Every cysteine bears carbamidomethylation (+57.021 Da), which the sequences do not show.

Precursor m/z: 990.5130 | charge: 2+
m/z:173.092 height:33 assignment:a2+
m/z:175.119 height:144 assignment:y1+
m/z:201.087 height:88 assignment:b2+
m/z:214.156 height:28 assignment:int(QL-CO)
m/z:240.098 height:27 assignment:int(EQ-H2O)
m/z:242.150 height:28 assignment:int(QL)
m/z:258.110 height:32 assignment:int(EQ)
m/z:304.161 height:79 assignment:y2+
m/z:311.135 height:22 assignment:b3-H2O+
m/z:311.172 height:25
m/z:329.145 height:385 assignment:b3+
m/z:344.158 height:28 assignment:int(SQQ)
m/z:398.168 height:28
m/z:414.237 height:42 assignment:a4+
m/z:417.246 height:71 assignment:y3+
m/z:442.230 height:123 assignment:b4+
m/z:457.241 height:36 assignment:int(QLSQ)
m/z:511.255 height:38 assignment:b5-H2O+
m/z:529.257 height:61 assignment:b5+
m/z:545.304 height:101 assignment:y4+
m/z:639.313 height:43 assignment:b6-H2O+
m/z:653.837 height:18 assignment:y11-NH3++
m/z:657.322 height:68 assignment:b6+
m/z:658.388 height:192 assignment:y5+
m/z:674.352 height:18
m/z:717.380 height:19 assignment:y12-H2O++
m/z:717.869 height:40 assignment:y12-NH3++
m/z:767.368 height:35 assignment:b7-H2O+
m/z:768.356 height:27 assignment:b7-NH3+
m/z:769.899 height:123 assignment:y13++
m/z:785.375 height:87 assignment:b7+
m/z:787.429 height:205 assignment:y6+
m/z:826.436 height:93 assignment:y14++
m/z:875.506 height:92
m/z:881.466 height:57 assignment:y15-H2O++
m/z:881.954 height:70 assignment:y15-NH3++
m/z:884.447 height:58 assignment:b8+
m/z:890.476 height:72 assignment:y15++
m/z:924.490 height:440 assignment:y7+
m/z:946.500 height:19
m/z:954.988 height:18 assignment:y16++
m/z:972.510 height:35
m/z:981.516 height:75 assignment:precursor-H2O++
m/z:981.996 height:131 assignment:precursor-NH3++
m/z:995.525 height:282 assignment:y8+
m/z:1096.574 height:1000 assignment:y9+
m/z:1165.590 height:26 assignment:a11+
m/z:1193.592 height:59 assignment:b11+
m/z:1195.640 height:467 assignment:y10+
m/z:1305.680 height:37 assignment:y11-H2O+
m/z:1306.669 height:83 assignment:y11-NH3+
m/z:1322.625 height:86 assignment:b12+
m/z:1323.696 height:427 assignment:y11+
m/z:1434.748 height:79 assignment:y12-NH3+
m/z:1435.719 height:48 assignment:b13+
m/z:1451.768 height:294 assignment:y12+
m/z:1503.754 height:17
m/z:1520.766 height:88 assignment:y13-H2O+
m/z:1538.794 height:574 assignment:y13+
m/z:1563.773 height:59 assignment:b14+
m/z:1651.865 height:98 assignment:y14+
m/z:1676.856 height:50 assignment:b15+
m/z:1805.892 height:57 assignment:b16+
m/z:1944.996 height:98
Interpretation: AEQLSQQVTAHELQIER
Match confidence: secure
Elemental formula: C83H138N26O30
Error: +2.1 ppm
Cleavages seen: 16 of 16
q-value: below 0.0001
Source protein: Hamartin (SMACR_00891, A0A8S8ZN76)
Position in protein: 776-792

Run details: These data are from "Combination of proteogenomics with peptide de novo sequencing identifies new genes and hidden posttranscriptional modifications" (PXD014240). The analysed material came from Sordaria macrospora. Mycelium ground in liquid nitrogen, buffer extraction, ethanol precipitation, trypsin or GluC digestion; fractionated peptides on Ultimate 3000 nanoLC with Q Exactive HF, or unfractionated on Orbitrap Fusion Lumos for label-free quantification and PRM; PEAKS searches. Conditions of this sample: strain: R19027 (wild type); genotype: wild type; genome: PRJNA391581; material: mycelium; time: 7 days; medium: BMM liquid medium; method: trypsin digestion, pH 8. Proteins were digested with trypsin.